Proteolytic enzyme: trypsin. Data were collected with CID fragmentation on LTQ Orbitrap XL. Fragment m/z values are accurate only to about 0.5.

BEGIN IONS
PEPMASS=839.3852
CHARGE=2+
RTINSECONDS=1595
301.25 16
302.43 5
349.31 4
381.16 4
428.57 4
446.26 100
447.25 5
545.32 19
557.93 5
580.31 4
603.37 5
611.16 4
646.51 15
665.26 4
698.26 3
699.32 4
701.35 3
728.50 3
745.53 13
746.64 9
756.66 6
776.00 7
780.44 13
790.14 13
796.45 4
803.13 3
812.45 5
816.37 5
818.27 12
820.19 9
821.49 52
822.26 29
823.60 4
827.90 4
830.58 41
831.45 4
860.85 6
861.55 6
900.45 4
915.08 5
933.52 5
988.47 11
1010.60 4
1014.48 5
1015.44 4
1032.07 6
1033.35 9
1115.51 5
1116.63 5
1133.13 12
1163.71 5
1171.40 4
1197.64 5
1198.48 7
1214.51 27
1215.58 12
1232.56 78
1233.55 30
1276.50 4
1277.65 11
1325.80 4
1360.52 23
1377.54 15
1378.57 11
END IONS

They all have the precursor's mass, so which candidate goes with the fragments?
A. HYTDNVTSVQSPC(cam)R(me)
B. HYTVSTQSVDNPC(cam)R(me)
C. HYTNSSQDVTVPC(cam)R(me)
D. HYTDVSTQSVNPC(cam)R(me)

Chosen: C (HYTNSSQDVTVPC(cam)R(me)). Match counts for b and y ions: 9 for A, 10 for B, 17 for C and 9 for D.

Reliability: 90%
Peak identities: 349.31 is y2 | 446.26 is y3 | 545.32 is y4 | 646.51 is y5 | 745.53 is y6 | 988.47 is y8 | 1276.50 is y11 | 1377.54 is y12 | 301.25 is b2 | 603.37 is b5 | 818.27 is b7 | 933.52 is b8 | 1232.56 is b11 | 728.50 is y6-NH3 | 1360.52 is y12-NH3 | 1014.48 is b9-H2O | 1115.51 is b10-H2O | 1214.51 is b11-H2O | 830.58 is p-H2O 2+ | 447.25 is y3 iso1 | 1233.55 is b11 iso1 | 1378.57 is y12 iso1